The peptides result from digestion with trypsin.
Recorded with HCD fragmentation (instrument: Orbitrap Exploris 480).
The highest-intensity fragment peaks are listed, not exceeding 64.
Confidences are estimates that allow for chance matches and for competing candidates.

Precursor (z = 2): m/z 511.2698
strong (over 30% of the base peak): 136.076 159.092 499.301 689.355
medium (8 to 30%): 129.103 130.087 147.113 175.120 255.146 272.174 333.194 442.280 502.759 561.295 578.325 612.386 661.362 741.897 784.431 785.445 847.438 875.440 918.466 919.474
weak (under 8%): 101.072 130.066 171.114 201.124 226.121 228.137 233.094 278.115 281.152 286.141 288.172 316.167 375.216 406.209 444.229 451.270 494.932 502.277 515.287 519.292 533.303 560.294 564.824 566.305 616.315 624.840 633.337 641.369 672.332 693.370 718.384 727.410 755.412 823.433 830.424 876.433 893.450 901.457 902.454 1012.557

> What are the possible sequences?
{"RFAWQWK": "90%"}

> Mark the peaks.
147.113 y1; 333.194 y2; 375.216 b3; 561.295 b4; 281.152 b4^2; 689.355 b5; 875.440 b6; 129.103 y1-18; 130.087 y1-17; 316.167 y2-17; 444.229 y3-17; 672.332 b5-17; 533.303 a4; 661.362 a5; 847.438 a6; 502.759 parent-17^2; 101.072 Imm-Q; 159.092 Imm-W
Probable co-eluting peptide: YNKLNLGDIGGIPR [z=3] - 175.120 y1; 272.174 y2; 278.115 b2; 406.209 b3; 442.280 y4; 499.301 y5; 519.292 b4; 612.386 y6; 633.337 b5; 727.410 y7; 784.431 y8